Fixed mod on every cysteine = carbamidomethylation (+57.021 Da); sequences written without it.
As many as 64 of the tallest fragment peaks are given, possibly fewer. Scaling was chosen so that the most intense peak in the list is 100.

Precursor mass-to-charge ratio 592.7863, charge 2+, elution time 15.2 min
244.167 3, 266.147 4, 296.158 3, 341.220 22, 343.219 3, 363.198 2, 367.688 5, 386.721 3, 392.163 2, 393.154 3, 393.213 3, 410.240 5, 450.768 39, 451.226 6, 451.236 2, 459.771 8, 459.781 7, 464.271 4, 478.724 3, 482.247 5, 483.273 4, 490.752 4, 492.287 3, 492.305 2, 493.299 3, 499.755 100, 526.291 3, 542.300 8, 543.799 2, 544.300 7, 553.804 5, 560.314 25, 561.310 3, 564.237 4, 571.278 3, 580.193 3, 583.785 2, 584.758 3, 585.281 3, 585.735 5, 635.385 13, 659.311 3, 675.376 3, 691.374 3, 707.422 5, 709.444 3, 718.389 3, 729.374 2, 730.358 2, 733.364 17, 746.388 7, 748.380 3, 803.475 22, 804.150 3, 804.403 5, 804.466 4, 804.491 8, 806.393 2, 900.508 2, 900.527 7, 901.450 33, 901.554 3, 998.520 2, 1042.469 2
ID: GEPPAPKS[+79.9663]PPK
Conf.: 99%
Lower-ranked matches: -
Modifications: phosphorylation on S8; Formula: C50H82N13O18P; Calculated monoisotopic mass: 1183.5638 Da; Error: -4.9 ppm; Intensity explained: 60%; Bonds covered: 6 of 10
Ions assigned: y_2 (244.167), y_3 (341.220), y_6 (733.364), y_7 (804.403), y_8 (901.450), y_8 2+ (451.236), y_9 (998.520), y_9 2+ (499.755), y_4-H3PO4 (410.240), y_6-H3PO4 (635.385), y_8-H3PO4 (803.475), y_9-H3PO4 (900.527), y_9-H3PO4 2+ (450.768), y_9-H2O 2+ (490.752), b_8-H3PO4 (746.388), parent-H3PO4 2+ (543.799), parent-H2O 2+ (583.785), internal PKS[+79.9663] (393.154)

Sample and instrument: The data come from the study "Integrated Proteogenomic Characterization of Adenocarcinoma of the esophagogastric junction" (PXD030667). This sample is of Homo sapiens origin. Protease: trypsin. Acquired on autoflex.